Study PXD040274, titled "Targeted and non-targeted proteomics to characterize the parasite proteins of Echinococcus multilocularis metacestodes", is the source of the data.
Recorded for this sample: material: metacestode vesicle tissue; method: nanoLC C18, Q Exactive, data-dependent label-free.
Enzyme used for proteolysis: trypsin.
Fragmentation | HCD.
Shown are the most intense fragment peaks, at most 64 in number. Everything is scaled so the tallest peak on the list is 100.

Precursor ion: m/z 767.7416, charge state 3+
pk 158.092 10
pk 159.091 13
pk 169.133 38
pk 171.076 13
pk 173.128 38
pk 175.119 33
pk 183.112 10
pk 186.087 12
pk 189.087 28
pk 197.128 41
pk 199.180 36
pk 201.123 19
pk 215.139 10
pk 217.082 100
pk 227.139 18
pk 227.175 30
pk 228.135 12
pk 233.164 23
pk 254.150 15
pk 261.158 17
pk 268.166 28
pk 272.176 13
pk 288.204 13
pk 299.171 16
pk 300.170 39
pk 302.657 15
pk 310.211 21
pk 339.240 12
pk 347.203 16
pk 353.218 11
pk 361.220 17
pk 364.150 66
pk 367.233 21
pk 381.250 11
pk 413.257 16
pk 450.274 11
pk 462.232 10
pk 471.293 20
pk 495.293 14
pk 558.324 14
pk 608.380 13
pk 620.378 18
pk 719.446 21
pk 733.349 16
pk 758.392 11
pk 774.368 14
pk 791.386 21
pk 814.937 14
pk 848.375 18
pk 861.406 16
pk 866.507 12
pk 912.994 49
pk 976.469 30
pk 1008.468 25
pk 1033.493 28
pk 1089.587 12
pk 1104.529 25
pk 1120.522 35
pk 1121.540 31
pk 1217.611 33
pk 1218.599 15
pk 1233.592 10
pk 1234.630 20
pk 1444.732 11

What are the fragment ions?
175.12 y1 +R | 361.22 y3 +SV | 302.66 y5++ +QD | 733.35 y6 +E | 848.38 y7 +D | 976.47 y8 +K | 1104.53 y9 +Q | 1217.61 y10 +I | 1444.73 y12 +NI | 758.39 y13++ +A | 814.94 y14++ +L | 912.99 y16++ +PV | 217.08 b2 +SE | 364.15 b3 +F | 158.09 y1-NH3 | 189.09 a2 | 299.17 internal LAN | 310.21 internal LPV | 381.25 internal PVLA | 495.29 internal PVLAN | 608.38 internal PVLANI

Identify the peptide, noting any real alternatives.
1. SEFLPVLANIIQKDEQDSVR: almost certain

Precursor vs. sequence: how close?
The deviation from the calculated m/z of 767.7410 is +0.8 ppm.